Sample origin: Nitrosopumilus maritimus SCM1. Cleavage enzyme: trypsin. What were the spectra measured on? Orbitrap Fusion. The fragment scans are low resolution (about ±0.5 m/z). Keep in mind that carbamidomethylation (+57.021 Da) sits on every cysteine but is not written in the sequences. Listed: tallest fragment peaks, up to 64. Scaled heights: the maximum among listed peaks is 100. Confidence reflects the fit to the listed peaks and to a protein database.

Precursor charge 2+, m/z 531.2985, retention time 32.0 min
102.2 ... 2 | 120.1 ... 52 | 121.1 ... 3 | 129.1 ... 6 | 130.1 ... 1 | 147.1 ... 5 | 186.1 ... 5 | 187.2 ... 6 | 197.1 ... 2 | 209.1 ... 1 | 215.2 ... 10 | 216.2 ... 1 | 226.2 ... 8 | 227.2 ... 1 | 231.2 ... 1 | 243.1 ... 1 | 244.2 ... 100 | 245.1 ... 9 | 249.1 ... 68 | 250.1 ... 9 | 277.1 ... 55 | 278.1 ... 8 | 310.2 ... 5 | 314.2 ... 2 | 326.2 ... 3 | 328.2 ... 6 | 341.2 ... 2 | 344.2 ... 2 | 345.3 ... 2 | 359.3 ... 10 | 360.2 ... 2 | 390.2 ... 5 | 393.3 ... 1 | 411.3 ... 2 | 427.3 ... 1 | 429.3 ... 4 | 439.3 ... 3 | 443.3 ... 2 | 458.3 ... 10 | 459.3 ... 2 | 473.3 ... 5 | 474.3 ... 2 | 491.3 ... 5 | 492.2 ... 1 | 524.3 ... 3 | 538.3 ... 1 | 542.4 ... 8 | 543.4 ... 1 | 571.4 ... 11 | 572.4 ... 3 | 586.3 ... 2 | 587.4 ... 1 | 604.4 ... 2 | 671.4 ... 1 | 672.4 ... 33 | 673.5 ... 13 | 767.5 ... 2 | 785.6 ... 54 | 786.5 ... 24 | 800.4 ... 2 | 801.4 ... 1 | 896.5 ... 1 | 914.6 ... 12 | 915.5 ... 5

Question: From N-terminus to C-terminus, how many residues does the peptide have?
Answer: Length: 9 residues.

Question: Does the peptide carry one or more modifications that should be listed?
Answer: The answer is no.

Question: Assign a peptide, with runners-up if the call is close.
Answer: FELTLVDPK 99%

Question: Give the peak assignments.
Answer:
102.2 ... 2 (unknown) | 120.1 ... 52 (unknown) | 121.1 ... 3 (unknown) | 129.1 ... 6 (y1-H2O) | 130.1 ... 1 (unknown) | 147.1 ... 5 (y1) | 186.1 ... 5 (unknown) | 187.2 ... 6 (unknown) | 197.1 ... 2 (unknown) | 209.1 ... 1 (unknown) | 215.2 ... 10 (unknown) | 216.2 ... 1 (unknown) | 226.2 ... 8 (y2-H2O) | 227.2 ... 1 (unknown) | 231.2 ... 1 (unknown) | 243.1 ... 1 (unknown) | 244.2 ... 100 (y2) | 245.1 ... 9 (unknown) | 249.1 ... 68 (a2) | 250.1 ... 9 (unknown) | 277.1 ... 55 (b2) | 278.1 ... 8 (unknown) | 310.2 ... 5 (unknown) | 314.2 ... 2 (unknown) | 326.2 ... 3 (unknown) | 328.2 ... 6 (unknown) | 341.2 ... 2 (unknown) | 344.2 ... 2 (unknown) | 345.3 ... 2 (unknown) | 359.3 ... 10 (y3) | 360.2 ... 2 (y3 iso1) | 390.2 ... 5 (b3) | 393.3 ... 1 (unknown) | 411.3 ... 2 (unknown) | 427.3 ... 1 (unknown) | 429.3 ... 4 (unknown) | 439.3 ... 3 (unknown) | 443.3 ... 2 (unknown) | 458.3 ... 10 (y4) | 459.3 ... 2 (y4 iso1) | 473.3 ... 5 (b4-H2O) | 474.3 ... 2 (b4-H2O iso1) | 491.3 ... 5 (b4) | 492.2 ... 1 (b4 iso1) | 524.3 ... 3 (unknown) | 538.3 ... 1 (unknown) | 542.4 ... 8 (unknown) | 543.4 ... 1 (unknown) | 571.4 ... 11 (y5) | 572.4 ... 3 (y5 iso1) | 586.3 ... 2 (b5-H2O) | 587.4 ... 1 (unknown) | 604.4 ... 2 (unknown) | 671.4 ... 1 (unknown) | 672.4 ... 33 (y6) | 673.5 ... 13 (y6 iso1) | 767.5 ... 2 (unknown) | 785.6 ... 54 (y7) | 786.5 ... 24 (y7 iso1) | 800.4 ... 2 (unknown) | 801.4 ... 1 (unknown) | 896.5 ... 1 (unknown) | 914.6 ... 12 (y8) | 915.5 ... 5 (b8)

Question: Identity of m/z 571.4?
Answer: The peak at m/z 571.4 is assigned to y5, which represents the last 5 residues (LVDPK), charge 1+.

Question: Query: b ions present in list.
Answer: b2, b3, b4 and b8.

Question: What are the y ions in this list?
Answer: y1, y2, y3, y4, y5, y6, y7 and y8.

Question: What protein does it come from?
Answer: Blue (Type 1) copper domain protein (Nmar_1102, A9A4M0), residues 146 to 154.